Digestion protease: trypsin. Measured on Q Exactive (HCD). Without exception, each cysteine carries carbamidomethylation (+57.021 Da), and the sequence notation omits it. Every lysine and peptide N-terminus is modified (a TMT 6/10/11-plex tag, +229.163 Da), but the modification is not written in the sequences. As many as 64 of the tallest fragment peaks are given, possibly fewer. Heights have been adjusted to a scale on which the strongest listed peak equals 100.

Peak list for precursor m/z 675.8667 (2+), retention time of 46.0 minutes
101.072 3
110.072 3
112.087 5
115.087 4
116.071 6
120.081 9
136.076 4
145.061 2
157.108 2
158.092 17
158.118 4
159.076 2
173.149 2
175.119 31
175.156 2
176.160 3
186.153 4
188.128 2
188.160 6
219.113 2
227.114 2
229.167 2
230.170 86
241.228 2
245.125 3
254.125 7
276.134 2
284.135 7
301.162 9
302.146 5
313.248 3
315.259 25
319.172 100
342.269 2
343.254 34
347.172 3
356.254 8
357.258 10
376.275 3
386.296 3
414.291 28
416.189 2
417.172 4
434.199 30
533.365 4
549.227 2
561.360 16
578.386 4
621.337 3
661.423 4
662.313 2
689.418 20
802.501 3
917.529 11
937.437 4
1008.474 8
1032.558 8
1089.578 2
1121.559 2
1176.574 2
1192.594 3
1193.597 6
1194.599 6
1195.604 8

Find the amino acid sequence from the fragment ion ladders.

With m/z 675.8667 and charge 2+, the precursor has a neutral mass of 1349.719 Da.

The y ions, taken from the C-terminus, build up from water plus a proton (19.018):
y1 175.119: +156.101 = R
y3 319.172: +144.053 = a gap that may be G + S (this step gives no order)
y4 434.199: +115.027 = D
y5 549.227: +115.028 = D
y6 662.313: +113.086 = L/I
y8 937.437: +275.124 = a gap that may be F + Q (this step gives no order)
y9 1008.474: +71.037 = A
Beyond the last y ion, up to the whole peptide (MH+): 342.25 = L/I with the terminal +229.16

In the b series, reading runs from the N-terminus and begins at a proton (1.007):
b1 343.254: +342.247 = L/I with the terminal +229.16
b2 414.291: +71.037 = A
b3 561.360: +147.069 = F
b4 689.418: +128.058 = Q
b5 802.501: +113.083 = L/I
b6 917.529: +115.028 = D
b7 1032.558: +115.029 = D
b8 1089.578: +57.020 = G
Gap between the last b ion and the whole peptide (MH+, less water): 243.14 = a gap that may be R + S (this step gives no order)

Given the precursor mass, the b ion at 1089.578 and the y ion at 175.119 break bonds that are 87.04 apart: S

With a calculated mass of 1349.714 Da, IAFQLDDGSR is the matched peptide. The ladders do not distinguish L from I.

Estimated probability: 0.99
Annotated peaks: y3 319.172, intact tag 230.170, b1 343.254, y1 175.119, y4 434.199, b2 414.291, a1 315.259, b4 689.418, y1-NH3 158.092, b3 561.360, b6 917.529, y3-H2O 301.162, imm F 120.081, y9 1008.474, b7 1032.558, y3-NH3 302.146, imm R-NH3 112.087, a3 533.365, y4-NH3 417.172, a4 661.423, y8 937.437, b5 802.501, y2-NH3 245.125, a2 386.296, imm Q 101.072, AFQ internal 347.172, y1-H2O 157.108, y5 549.227, FQ internal 276.134, y6 662.313, AF internal 219.113, GS internal 145.061, b8 1089.578, y4-H2O 416.189